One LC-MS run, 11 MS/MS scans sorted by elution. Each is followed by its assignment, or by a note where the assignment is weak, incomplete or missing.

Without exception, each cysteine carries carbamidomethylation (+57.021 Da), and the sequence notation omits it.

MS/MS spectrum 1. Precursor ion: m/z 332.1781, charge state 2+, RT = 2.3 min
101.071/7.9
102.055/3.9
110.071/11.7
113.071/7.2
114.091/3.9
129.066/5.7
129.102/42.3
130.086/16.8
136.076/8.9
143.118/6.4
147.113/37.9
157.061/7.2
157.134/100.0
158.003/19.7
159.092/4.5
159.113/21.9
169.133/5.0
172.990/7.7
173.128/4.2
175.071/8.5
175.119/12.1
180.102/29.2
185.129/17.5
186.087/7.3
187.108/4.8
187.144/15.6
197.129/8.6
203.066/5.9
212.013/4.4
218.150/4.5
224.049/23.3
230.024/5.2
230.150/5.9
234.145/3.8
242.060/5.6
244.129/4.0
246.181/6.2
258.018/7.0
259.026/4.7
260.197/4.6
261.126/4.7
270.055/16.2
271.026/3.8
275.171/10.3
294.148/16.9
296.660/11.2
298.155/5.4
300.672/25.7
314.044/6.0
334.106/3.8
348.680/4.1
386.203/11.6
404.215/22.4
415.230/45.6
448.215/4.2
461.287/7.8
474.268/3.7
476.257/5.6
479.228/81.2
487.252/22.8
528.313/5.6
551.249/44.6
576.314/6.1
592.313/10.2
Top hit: unassigned

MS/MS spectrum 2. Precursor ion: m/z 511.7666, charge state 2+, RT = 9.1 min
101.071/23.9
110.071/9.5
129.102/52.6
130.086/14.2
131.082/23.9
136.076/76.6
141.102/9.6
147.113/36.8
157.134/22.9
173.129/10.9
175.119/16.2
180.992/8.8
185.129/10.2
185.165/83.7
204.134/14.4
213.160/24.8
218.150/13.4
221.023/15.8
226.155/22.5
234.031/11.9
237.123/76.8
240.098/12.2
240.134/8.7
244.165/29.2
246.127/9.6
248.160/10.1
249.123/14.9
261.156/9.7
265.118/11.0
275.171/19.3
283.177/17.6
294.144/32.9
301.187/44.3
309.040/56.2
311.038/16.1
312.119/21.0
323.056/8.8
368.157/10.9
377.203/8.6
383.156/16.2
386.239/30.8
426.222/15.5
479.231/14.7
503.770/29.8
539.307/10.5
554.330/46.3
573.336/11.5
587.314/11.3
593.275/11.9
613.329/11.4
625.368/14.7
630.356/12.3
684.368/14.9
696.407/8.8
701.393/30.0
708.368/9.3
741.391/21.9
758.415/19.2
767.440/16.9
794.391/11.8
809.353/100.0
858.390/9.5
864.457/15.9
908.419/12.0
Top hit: no confident match

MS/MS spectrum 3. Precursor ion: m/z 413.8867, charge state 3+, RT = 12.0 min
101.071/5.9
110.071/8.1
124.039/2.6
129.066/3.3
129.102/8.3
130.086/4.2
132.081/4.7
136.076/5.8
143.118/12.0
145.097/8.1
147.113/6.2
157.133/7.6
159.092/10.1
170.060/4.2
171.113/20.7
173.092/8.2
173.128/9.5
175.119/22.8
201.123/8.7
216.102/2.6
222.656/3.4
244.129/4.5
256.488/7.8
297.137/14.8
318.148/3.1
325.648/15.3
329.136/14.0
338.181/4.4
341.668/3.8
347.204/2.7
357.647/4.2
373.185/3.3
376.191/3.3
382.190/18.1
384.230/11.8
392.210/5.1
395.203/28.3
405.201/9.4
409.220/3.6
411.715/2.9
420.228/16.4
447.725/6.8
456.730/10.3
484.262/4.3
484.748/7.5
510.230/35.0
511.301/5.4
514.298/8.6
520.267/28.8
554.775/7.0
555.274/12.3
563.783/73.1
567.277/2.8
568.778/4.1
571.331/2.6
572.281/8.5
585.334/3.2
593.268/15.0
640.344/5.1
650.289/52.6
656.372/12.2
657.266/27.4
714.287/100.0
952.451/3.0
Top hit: LSAEHEELRR
Estimated confidence: 95%
Other candidates: -
Annotated peaks:
563.783 → y9(2+)
520.267 → y8(2+)
175.119 → y1
420.228 → y6(2+)
555.274 → y9-NH3(2+)
173.128 → a2
201.123 → b2
110.071 → Imm-H
484.748 → y7(2+)
554.775 → y9-H2O(2+)
222.656 → y3(2+)
376.191 → y9(3+)
411.715 → y6-NH3(2+)

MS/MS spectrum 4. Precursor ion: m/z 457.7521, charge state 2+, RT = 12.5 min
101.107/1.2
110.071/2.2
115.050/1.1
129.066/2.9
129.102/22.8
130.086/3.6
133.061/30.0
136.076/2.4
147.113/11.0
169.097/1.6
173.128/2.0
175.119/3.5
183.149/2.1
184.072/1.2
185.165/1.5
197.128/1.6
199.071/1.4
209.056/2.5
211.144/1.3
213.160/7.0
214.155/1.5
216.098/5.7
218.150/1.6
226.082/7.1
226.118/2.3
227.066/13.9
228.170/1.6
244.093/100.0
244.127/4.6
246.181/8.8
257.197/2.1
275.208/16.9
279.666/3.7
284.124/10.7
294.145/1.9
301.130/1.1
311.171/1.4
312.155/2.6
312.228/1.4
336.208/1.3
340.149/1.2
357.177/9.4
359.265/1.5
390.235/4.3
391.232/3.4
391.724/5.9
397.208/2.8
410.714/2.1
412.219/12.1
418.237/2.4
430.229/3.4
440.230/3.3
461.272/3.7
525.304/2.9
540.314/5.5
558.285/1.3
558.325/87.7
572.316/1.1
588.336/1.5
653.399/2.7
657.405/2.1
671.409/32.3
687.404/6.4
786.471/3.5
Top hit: no reliable match

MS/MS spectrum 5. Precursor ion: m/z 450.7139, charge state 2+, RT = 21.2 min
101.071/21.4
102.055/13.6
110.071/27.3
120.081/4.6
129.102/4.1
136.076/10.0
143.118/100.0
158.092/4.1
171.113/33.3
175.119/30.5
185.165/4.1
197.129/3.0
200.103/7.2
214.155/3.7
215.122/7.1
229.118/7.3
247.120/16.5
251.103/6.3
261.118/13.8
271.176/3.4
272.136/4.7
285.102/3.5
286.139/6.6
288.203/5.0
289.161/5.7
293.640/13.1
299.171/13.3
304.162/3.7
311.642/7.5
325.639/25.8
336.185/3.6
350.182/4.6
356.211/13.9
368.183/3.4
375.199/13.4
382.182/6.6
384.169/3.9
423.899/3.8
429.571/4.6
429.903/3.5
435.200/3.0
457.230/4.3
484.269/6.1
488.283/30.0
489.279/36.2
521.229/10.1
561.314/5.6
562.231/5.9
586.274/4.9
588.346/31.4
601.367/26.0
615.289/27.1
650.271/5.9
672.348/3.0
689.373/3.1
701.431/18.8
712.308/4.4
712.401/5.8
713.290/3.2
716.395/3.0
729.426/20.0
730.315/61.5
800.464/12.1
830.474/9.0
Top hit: no reliable match
A peptide near this m/z would explain some peaks: HM(+15.99)VHELVSNLR, 3+, precursor 450.90. Ions: y1 175.119, b2 285.102, y2 288.203, b3 384.169, y4 489.279, b4 521.229, y5 588.346, b5 650.271, y6 701.431, y7 830.474

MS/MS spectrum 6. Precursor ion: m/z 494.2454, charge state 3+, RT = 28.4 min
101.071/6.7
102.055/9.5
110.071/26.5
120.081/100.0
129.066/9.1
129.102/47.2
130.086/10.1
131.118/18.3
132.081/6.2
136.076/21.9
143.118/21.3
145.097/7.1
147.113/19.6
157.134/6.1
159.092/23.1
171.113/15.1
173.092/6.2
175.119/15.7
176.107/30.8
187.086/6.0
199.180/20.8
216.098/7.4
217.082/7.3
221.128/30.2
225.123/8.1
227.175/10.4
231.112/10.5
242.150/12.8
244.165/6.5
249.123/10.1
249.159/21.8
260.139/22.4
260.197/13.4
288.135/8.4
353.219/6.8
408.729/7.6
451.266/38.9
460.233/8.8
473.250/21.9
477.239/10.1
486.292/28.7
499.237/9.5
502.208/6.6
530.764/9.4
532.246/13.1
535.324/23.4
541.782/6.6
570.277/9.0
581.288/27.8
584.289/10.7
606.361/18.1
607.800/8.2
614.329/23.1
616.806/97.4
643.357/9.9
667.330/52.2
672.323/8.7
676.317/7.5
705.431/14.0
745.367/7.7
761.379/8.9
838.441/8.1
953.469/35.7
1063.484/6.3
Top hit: FTATDESLRPMGR
Estimated confidence: 99%
Other candidates: -
Annotated peaks:
120.081 → Imm-F
616.806 → y11(2+)
667.330 → y12(2+)
221.128 → a2
581.288 → y10(2+)
473.250 → y8(2+)
175.119 → y1
231.112 → b2-H2O
249.123 → b2
102.055 → Imm-E
530.764 → y9(2+)
460.233 → y4
607.800 → y11-H2O(2+)
408.729 → y7(2+)

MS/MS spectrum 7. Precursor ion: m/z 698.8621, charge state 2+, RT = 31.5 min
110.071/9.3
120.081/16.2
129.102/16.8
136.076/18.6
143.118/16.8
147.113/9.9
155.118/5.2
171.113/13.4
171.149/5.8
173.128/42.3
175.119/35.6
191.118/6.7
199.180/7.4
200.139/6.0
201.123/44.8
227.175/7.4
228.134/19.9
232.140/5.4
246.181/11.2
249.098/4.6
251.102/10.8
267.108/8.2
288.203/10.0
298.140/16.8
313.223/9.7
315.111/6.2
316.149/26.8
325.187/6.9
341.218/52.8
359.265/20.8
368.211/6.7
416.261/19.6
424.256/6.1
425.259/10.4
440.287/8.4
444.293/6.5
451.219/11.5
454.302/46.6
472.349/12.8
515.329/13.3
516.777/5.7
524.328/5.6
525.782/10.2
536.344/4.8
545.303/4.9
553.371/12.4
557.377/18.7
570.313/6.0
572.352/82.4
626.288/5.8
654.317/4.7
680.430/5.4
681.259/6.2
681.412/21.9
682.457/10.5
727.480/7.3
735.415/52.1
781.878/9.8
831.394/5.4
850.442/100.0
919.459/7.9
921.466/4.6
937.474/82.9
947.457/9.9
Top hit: unassigned

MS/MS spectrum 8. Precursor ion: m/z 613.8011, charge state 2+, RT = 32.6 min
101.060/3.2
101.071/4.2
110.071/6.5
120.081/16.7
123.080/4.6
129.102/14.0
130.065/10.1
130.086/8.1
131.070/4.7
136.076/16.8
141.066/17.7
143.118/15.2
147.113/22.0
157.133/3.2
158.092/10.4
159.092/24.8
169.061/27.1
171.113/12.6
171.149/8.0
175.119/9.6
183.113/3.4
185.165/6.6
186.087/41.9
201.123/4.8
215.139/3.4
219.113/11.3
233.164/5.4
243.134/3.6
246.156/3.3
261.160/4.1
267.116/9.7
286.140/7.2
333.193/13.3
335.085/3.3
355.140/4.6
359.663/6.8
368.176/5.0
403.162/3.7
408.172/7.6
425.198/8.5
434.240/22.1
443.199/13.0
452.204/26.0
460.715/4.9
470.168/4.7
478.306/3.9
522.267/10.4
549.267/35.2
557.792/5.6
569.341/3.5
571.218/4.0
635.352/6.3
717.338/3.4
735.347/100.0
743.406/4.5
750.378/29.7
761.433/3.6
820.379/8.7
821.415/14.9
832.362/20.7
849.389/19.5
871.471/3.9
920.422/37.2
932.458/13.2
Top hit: not identified

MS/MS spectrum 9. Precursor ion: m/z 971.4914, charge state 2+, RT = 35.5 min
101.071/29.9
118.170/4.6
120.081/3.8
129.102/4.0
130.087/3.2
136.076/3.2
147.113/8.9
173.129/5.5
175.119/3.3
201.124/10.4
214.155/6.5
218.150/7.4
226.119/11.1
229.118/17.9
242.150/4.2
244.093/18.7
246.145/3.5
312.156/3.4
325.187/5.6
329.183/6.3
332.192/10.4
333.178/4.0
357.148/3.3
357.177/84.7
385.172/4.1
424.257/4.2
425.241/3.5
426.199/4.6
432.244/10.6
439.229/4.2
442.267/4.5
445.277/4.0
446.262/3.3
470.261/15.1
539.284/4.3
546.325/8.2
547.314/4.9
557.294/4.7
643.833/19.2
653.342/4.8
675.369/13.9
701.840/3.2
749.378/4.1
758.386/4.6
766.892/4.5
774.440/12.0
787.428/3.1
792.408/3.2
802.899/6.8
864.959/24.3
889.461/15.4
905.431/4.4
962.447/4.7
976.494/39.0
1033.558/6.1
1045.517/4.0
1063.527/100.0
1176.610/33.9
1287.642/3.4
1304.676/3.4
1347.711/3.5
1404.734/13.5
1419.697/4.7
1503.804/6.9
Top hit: no peptide assigned

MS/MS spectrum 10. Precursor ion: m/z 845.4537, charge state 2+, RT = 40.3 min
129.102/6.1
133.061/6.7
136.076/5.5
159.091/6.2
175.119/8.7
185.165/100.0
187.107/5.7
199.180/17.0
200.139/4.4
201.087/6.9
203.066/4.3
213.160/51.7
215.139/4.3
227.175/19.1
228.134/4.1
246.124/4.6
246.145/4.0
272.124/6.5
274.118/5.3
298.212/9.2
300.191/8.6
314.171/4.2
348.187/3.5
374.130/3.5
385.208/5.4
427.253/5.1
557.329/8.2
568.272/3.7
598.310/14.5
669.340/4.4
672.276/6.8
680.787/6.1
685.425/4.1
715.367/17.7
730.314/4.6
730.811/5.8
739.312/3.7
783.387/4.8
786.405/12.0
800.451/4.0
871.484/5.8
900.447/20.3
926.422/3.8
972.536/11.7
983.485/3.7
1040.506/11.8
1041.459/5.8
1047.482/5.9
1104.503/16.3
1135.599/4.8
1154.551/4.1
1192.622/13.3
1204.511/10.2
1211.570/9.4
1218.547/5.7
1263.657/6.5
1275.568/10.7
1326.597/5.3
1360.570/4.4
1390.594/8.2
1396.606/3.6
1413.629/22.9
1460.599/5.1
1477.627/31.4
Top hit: no confident match

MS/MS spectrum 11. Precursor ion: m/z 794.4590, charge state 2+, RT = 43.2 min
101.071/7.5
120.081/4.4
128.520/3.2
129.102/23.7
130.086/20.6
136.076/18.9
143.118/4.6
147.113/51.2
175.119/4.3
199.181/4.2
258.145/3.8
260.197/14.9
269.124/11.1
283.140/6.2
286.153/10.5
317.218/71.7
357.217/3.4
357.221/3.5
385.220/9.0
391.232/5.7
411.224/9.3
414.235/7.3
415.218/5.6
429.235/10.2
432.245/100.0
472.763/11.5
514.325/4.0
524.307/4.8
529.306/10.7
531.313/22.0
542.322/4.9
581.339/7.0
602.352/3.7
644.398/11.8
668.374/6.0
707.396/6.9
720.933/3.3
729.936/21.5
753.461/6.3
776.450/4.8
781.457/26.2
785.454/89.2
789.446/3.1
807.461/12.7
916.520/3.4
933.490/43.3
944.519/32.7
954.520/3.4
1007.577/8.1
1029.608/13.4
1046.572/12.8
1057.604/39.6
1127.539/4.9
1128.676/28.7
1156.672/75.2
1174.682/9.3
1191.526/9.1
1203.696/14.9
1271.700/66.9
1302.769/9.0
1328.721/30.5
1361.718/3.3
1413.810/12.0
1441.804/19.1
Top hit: none found
A peptide near this m/z would explain some peaks: ERVPVSIYLVNGIK, 2+, precursor 793.97. Ions: y1 147.113, y2 260.197, b2 286.153, y3 317.218, b3 385.220, b5 581.339, b6 668.374, b7 781.457, b8 944.519, b9 1057.604, b10 1156.672

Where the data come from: The sample was digested using trypsin. MS instrument: Orbitrap Exploris 480 | fragmentation: HCD.